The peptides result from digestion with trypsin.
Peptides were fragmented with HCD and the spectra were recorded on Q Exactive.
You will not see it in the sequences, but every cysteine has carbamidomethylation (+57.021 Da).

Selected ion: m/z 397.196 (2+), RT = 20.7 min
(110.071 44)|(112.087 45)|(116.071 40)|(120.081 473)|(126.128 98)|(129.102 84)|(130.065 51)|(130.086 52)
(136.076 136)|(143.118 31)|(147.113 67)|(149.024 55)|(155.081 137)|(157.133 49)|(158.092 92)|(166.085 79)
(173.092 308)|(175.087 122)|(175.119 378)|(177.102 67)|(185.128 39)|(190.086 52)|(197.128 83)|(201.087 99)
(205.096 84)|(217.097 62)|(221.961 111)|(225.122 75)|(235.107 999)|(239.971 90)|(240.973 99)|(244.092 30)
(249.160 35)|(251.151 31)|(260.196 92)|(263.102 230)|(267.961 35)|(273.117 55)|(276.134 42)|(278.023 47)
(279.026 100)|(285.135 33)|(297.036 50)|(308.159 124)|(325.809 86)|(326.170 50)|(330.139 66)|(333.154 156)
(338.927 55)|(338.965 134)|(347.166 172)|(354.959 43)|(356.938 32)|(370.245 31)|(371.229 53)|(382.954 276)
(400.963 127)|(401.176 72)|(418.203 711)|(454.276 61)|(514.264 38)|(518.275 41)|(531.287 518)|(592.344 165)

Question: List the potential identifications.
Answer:
  DFIAGDR [0.95]

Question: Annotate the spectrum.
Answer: {"imm(R-NH3)": 112.087, "imm(F)": 120.081, "IA-CO internal": 157.133, "y1-NH3": 158.092, "y1": 175.119, "IA internal": 185.128, "a2": 235.107, "AGD internal": 244.092, "b2": 263.102, "y2-NH3": 273.117, "y3-NH3": 330.139, "y3": 347.166, "y4-NH3": 401.176, "y4": 418.203, "y5-NH3": 514.264, "y5": 531.287}

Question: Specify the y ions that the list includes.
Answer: y1, y3, y4 and y5.

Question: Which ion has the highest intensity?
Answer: The ion at m/z 235.107 is a2, corresponding to the first 2 residues (DF), charge 1+, minus CO.

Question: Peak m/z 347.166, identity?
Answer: The ion y3 accounts for m/z 347.166: the last 3 residues (GDR), charge 1+.